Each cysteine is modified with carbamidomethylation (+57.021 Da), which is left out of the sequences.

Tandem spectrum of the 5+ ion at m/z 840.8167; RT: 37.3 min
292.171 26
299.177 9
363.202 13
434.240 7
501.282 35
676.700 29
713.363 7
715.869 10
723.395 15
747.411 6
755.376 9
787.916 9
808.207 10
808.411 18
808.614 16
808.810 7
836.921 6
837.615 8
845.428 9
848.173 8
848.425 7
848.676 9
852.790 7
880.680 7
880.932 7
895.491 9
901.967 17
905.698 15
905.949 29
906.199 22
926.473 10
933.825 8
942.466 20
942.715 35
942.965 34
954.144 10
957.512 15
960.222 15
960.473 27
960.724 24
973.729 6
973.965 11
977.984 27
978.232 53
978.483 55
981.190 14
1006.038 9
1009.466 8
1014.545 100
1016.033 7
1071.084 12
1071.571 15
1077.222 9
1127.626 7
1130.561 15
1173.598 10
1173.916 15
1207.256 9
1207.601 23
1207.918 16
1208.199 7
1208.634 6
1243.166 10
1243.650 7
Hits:
#1 YKAAFTECCQAADKAACLLPKLDELRDEGKASSAKQR, confident, 99%
Modifications: only the fixed ones
Molecular formula: C177H291N53O59S3
Calculated mass: 4199.0562 Da
Precursor error: -2.2 ppm
Backbone bonds with an ion: 20 of 36
Protein's organism: Homo sapiens
Observed mass: 4199.047 Da
Peak identities: b3 363.20 | b4 434.24 | y18^3 676.70 | y13^2 723.40 | y7 747.41 | y14^2 787.92 | y36^5 808.21 | y36^5 iso1 808.41 | y36^5 iso2 808.61 | y36^5 iso3 808.81 | y15-NH3^2 836.92 | y15^2 845.43 | y23^3 852.79 | y24^3 895.49 | y16^2 901.97 | y25^3 933.83 | y26^3 957.51 | y27^3 981.19 | y18-NH3^2 1006.04 | y18^2 1014.55 | y19^2 1071.08 | y29^3 1077.22 | y20^2 1127.63 | y30^3 1130.56 | y32^3 1207.26 | y32^3 iso1 1207.60 | y22^2 1243.17

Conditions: Source species: Homo sapiens. Recorded for this sample: strain: primary adipose-derived stem cells; medium: StemPro E8 serum- and albumin-free medium; time: 24 h preconditioning; method: nanoUPLC C18 reversed phase, Q Exactive Plus, positive mode, label-free. Enzymatic digestion was performed using trypsin. Tandem mass spectra were obtained by HCD.